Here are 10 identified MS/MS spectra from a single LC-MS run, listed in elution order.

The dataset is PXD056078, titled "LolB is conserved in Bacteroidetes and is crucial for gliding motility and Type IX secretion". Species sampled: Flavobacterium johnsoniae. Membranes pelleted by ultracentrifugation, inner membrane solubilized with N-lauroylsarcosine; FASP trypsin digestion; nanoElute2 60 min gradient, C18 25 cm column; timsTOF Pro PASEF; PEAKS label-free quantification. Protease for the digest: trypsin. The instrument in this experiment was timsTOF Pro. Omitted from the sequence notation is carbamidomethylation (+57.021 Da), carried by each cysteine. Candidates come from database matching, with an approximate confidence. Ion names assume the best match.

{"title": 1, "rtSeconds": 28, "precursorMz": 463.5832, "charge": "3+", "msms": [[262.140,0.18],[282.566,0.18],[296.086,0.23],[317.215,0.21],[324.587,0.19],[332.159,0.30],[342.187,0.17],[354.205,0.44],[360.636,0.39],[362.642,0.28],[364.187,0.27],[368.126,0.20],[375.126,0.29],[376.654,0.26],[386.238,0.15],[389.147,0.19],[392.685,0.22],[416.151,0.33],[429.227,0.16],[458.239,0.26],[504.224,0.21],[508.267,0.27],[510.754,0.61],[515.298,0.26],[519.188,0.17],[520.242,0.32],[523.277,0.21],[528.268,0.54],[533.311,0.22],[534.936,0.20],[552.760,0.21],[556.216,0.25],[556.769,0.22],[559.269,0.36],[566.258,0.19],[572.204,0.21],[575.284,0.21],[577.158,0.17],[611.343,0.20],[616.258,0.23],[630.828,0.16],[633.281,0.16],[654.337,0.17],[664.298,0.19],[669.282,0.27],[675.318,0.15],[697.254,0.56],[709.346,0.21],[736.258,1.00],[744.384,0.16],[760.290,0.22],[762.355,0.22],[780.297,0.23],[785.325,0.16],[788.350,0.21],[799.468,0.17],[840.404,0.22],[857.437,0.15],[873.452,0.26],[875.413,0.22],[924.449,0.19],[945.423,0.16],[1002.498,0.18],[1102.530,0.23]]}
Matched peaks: 354.205: b3-NH3 | 840.404: b7-NH3 | 317.215: y3 | 611.343: b5-NH3 | 429.227: b7^2 | 630.828: y11^2 | 386.238: y4-H2O | 857.437: b7
Leading candidate: KIEKEDNQSVAK
Chance of being right: 85%
Competing matches: something else, probability 15%
Source protein: Putative acetyltransferase (SAMN05444388_102638, A0A1M5JQE5); Residues: 8-19

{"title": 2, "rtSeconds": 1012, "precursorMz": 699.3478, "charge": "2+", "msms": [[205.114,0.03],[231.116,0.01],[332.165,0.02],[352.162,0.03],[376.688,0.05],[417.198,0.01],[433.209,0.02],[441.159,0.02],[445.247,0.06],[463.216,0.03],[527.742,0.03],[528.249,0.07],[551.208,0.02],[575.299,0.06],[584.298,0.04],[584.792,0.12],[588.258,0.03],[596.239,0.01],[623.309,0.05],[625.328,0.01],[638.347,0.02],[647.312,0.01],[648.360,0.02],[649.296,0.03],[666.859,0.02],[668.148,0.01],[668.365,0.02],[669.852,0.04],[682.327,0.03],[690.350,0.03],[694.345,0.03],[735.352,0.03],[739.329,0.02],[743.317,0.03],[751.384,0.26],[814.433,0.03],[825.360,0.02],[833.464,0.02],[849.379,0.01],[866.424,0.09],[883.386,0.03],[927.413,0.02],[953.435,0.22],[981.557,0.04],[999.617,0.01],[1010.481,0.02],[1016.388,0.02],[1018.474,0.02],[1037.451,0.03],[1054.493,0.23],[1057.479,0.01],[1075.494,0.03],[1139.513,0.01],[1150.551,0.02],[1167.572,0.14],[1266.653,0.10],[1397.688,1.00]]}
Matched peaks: 1397.688: precursor | 751.384: y7 | 1054.493: y10 | 953.435: y9 | 1167.572: y11 | 1266.653: y12 | 866.424: y8 | 445.247: b4 | 584.298: y11^2 | 1037.451: y10-NH3 | 690.350: precursor-H2O^2 | 527.742: y10^2 | 1150.551: y11-NH3 | 417.198: internal-ITSD | 647.312: b6 | 849.379: y8-NH3 | 231.116: b2
Leading candidate: MVITSDGGYRGNK
Chance of being right: 99%

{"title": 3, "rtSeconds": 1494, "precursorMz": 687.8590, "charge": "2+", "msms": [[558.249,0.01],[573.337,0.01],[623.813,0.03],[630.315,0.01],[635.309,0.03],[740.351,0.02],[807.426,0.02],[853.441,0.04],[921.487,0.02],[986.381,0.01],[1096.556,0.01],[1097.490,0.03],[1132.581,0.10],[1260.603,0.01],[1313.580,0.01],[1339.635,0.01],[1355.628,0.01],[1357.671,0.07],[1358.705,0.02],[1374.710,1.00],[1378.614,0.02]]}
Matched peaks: 1374.710: precursor | 1132.581: y10 | 623.813: y11^2 | 921.487: y8 | 807.426: y7 | 573.337: y5
Leading candidate: KNPNNSFEVLGR
Chance of being right: 90%

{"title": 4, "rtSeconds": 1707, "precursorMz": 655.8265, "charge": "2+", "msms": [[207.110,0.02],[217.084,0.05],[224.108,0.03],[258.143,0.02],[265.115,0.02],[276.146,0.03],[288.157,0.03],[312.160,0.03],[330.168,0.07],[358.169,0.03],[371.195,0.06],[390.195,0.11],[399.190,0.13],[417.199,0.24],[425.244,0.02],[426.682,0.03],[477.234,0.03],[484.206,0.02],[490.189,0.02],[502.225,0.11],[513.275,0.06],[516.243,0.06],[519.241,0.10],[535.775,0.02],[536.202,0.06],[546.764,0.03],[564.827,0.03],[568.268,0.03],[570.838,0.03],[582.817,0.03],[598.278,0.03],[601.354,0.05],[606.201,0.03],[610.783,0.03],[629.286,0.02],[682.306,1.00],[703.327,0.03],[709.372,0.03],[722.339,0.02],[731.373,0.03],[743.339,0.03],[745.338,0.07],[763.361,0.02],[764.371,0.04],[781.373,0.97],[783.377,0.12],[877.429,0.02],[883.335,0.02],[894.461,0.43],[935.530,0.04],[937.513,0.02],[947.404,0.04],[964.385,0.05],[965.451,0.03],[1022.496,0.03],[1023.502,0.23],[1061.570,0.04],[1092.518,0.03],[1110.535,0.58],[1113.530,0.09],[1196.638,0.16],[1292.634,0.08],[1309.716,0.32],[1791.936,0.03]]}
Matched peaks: 682.306: y5 | 781.373: y6 | 1110.535: y9 | 894.461: y7 | 417.199: b4 | 1023.502: y8 | 399.190: b4-H2O | 390.195: y3 | 519.241: y4 | 330.168: internal-ISE | 536.202: internal-YENE | 217.084: internal-SE | 546.764: y9-H2O^2 | 1092.518: y9-H2O | 288.157: b3 | 258.143: y2-H2O | 763.361: y6-H2O | 877.429: y7-NH3
Leading candidate: SISEIVYENEK
Chance of being right: 99%

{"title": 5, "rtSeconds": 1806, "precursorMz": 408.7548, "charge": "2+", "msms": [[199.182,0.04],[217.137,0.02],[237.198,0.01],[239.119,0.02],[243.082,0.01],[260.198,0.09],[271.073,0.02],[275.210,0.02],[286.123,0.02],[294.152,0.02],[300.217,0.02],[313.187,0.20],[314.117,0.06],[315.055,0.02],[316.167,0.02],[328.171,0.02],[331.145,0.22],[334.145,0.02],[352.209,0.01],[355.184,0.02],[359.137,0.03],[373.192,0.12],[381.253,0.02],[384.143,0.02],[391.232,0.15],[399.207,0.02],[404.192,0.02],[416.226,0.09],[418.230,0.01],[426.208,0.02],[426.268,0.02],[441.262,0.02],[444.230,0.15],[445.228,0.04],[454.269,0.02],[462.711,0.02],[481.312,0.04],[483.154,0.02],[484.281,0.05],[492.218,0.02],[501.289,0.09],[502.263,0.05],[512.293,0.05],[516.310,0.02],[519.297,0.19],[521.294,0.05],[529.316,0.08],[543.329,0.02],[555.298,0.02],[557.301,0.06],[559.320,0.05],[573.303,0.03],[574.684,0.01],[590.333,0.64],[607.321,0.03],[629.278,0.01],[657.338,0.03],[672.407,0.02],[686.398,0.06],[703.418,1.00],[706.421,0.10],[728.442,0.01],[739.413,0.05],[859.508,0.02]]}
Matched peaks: 703.418: y6 | 590.333: y5 | 331.145: internal-AQM | 313.187: internal-LAQ | 519.297: y4 | 391.232: y3 | 373.192: internal-QML | 260.198: y2 | 529.316: a5 | 686.398: y6-NH3 | 557.301: b5 | 502.263: y4-NH3 | 199.182: a2 | 573.303: y5-NH3 | 426.268: b4 | 352.209: y6^2
Leading candidate: ILAQMLK
Chance of being right: 99%

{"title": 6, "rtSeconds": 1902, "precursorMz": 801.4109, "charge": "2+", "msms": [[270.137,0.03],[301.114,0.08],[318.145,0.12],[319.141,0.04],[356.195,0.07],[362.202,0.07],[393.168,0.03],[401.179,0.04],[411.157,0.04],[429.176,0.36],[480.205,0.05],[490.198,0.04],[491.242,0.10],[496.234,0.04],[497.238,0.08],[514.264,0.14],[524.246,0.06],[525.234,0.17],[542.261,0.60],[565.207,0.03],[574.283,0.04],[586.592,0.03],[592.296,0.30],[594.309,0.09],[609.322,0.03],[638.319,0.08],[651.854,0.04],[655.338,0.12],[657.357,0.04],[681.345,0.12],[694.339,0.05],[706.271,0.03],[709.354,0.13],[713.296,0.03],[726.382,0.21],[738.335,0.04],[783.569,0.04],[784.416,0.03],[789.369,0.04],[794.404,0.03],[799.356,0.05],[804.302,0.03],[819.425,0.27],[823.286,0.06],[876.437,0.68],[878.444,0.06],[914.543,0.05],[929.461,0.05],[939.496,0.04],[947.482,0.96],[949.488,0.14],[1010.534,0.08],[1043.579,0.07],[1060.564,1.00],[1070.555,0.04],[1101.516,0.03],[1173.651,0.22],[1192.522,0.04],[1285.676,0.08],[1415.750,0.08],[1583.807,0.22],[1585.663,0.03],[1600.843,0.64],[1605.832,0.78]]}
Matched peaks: 1060.564: y10 | 947.482: y9 | 876.437: y8 | 542.261: b5 | 429.176: b4 | 592.296: y5 | 819.425: y7 | 1173.651: y11 | 726.382: b7 | 525.234: b5-NH3 | 514.264: a5 | 709.354: b7-NH3 | 655.338: b6 | 491.242: y4 | 638.319: b6-NH3 | 1010.534: b10 | 301.114: b3 | 1415.750: y13 | 356.195: internal-NQI | 362.202: y3 | 524.246: b5-H2O | 929.461: y9-H2O | 574.283: y5-H2O | 401.179: a4 | 411.157: b4-H2O
Leading candidate: DANQILAGNITENTK
Chance of being right: 99%
Source protein: T9SS C-terminal target domain-containing protein (SAMN05444388_104392, A0A1M5N246); Residues: 47-61

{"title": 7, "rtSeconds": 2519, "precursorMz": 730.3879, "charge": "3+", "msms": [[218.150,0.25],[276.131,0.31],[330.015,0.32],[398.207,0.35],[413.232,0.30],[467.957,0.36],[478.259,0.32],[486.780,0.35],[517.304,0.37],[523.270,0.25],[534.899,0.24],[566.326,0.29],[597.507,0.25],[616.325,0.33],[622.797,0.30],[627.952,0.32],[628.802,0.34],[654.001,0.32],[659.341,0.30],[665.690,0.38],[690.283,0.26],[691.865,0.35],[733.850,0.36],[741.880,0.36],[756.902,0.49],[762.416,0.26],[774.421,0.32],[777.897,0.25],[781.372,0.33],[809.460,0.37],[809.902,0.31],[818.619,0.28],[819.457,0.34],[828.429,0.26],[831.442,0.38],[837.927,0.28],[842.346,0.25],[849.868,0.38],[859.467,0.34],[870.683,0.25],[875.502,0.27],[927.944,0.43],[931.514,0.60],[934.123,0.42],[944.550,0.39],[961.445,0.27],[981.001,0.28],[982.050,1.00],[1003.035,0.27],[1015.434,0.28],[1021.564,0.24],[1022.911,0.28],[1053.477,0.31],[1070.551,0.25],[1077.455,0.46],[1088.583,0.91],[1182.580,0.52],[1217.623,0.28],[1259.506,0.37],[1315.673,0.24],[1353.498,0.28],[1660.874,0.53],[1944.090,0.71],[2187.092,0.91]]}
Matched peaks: 1088.583: y9 | 756.902: y13-H2O^2 | 517.304: y4 | 486.780: b9^2 | 859.467: b8 | 478.259: b9-NH3^2 | 276.131: b2 | 659.341: b6 | 1217.623: y10 | 828.429: b15-NH3^2 | 1070.551: y9-H2O | 218.150: y2 | 1021.564: y18^2
Leading candidate: FQKPSALSIEENNTLLWAK
Chance of being right: 90%

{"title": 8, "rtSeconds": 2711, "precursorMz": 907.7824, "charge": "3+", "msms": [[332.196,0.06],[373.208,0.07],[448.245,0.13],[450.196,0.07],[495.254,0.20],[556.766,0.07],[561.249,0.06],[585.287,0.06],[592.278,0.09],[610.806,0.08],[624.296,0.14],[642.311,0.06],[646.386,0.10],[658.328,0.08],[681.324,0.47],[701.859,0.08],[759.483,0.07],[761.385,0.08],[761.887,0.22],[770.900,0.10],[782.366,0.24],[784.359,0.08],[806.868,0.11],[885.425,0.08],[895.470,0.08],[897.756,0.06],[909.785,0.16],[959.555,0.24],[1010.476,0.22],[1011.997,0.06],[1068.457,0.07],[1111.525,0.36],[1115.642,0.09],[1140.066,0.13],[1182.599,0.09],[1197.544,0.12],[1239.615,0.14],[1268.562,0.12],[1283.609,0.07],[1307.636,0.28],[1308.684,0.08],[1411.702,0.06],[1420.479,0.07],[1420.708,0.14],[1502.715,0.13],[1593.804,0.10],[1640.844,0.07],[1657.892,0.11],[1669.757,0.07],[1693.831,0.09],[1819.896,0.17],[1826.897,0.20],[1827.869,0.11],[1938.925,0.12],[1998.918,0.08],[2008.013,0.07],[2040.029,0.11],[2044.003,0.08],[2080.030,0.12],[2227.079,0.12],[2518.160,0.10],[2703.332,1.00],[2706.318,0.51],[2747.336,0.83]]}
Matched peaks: 681.324: y6 | 1111.525: y10 | 1307.636: b13-H2O | 782.366: y7 | 1010.476: y9 | 761.887: b15-NH3^2 | 495.254: y4 | 1826.897: b18 | 1420.708: b14-H2O | 624.296: y5 | 2227.079: b22 | 2080.030: b21-H2O | 1593.804: b16-NH3 | 2518.160: b24 | 1693.831: b17-H2O | 610.806: b12-H2O^2 | 761.385: b15-H2O^2 | 1283.609: y12 | 373.208: internal-SLTA | 1011.997: b20-H2O^2 | 642.311: y12^2 | 332.196: y3
Leading candidate: KLTGGSFTVDMTSLTATDLTGEYQGK
Chance of being right: 90%
Source protein: Polyisoprenoid-binding protein YceI (SAMN05444388_102461, A0A1M5JBP9); Residues: 62-87

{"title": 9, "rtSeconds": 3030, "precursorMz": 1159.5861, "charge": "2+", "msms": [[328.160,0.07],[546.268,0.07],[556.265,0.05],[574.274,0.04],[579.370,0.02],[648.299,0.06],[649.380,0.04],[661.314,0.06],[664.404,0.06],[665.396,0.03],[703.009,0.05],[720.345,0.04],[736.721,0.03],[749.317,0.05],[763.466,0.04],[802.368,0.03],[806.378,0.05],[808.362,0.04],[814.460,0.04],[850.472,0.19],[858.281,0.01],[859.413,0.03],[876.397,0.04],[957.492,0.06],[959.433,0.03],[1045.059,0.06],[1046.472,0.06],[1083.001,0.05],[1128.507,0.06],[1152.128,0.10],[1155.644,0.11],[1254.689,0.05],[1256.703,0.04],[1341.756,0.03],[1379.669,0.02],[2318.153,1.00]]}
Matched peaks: 1155.644: y10 | 661.314: b6 | 664.404: y5 | 1046.472: b11-H2O | 1254.689: y11 | 556.265: b5-H2O | 763.466: y6 | 574.274: b5 | 876.397: b9 | 959.433: b10-H2O | 1341.756: y12
Leading candidate: TETEISSGATSVSFASVQYILK
Chance of being right: 90%
Source protein: Glutamyl-tRNA reductase 1 (hemA1, A5FLE3); Residues: 158-179

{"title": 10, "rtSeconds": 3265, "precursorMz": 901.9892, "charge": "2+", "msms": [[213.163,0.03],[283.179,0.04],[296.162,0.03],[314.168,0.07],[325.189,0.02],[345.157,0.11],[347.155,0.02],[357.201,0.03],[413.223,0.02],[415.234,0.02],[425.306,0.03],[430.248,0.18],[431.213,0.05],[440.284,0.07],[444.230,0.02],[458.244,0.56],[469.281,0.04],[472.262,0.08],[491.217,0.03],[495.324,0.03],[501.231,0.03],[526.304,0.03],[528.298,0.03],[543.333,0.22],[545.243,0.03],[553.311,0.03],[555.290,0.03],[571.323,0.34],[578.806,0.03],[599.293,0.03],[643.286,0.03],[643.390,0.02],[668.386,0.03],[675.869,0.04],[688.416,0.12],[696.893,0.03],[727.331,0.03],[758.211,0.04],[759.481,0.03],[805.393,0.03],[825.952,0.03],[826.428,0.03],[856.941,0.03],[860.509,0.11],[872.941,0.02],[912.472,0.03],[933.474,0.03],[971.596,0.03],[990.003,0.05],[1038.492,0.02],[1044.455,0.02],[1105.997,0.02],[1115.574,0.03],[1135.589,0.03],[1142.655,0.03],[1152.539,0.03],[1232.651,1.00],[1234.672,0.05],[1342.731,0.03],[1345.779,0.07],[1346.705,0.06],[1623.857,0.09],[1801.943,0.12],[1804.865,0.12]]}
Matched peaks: 1232.651: y12 | 458.244: b5 | 571.323: b6 | 543.333: a6 | 430.248: a5 | 688.416: y6 | 860.509: y8 | 345.157: b4 | 1115.574: b12 | 668.386: b7 | 545.243: internal-PGSMTA | 1135.589: y11 | 553.311: b6-H2O | 415.234: internal-PGFL
Leading candidate: GVMGIIPGSMTAPGFLVR
Chance of being right: 90%